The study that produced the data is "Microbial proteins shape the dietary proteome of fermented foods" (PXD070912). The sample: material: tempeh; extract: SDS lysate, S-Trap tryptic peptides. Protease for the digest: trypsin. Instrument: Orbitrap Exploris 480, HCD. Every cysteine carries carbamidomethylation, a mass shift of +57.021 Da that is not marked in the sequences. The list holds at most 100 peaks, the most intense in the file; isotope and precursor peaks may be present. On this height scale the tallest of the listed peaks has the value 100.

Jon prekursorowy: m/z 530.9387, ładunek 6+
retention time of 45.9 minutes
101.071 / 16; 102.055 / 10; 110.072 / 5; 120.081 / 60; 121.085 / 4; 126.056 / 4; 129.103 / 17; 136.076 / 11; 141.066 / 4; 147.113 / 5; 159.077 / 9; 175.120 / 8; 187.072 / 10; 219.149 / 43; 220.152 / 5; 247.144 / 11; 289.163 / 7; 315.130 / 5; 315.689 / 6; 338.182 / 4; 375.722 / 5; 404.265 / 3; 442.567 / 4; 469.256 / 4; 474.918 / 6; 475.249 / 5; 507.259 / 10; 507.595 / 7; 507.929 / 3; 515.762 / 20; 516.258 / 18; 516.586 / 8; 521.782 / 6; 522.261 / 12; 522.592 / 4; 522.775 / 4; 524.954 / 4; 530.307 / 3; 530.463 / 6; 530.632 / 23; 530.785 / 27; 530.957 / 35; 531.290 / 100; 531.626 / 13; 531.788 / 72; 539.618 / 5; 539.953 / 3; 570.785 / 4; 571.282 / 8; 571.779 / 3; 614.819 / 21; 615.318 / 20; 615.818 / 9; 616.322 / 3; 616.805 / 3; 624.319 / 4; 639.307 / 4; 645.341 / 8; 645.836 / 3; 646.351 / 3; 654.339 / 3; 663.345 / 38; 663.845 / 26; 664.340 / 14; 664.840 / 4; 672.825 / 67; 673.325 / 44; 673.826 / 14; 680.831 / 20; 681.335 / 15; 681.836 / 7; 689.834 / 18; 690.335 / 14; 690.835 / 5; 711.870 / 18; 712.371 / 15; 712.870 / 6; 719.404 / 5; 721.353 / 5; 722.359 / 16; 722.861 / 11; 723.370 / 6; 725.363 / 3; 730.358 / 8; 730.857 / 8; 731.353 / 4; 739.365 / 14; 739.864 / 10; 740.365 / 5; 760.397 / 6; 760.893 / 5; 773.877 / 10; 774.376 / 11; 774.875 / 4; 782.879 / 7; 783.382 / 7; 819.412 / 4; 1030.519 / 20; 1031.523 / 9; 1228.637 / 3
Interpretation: GEQAPRPAHEFGTVSPPPPPSSTHSIDTKR 99%
Modified residues: none
Elemental formula: C138H214N42O45
Theoretical neutral mass: 3179.5748 Da
Precursor mass error: +4.3 ppm
Backbone bonds with an ion: 15 of 29
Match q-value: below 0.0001
Measured neutral mass: 3179.589 Da
Order not shown by the fragments: G1-E2, A4-F11, P20-S21, S22-H24, S25-D27, T28-K29
Peaks accounted for: 175.120 is y1 | 404.265 is y3 | 719.404 is y6 | 522.775 is y9²⁺ | 1228.637 is y11 | 614.819 is y11²⁺ | 663.345 is y12²⁺ | 442.567 is y12³⁺ | 711.870 is y13²⁺ | 474.918 is y13³⁺ | 760.397 is y14²⁺ | 507.259 is y14³⁺ | 539.618 is y15³⁺ | 654.339 is y19³⁺ | 187.072 is b2 | 315.130 is b3 | 639.307 is b12²⁺ | 689.834 is b13²⁺ | 739.365 is b14²⁺ | 782.879 is b15²⁺ | 522.261 is b15³⁺ | 680.831 is b13-H2O²⁺ | 730.358 is b14-H2O²⁺ | 773.877 is b15-H2O²⁺ | 159.077 is a2 | 338.182 is int. HSI | 101.071 is Imm-Q | 102.055 is Imm-E | 110.072 is Imm-H | 120.081 is Imm-F | 121.085 is Imm-F iso1 | 475.249 is y13³⁺ iso1 | 507.595 is y14³⁺ iso1 | 507.929 is y14³⁺ iso2 | 522.592 is b15³⁺ iso1 | 539.953 is y15³⁺ iso1 | 615.318 is y11²⁺ iso1 | 615.818 is y11²⁺ iso2 | 616.322 is y11²⁺ iso3 | 663.845 is y12²⁺ iso1 | 681.335 is b13-H2O²⁺ iso1 | 681.836 is b13-H2O²⁺ iso2 | 690.335 is b13²⁺ iso1 | 690.835 is b13²⁺ iso2 | 712.371 is y13²⁺ iso1 | 712.870 is y13²⁺ iso2 | 730.857 is b14-H2O²⁺ iso1 | 731.353 is b14-H2O²⁺ iso2 | 739.864 is b14²⁺ iso1 | 740.365 is b14²⁺ iso2 | 760.893 is y14²⁺ iso1 | 774.376 is b15-H2O²⁺ iso1 | 774.875 is b15-H2O²⁺ iso2 | 783.382 is b15²⁺ iso1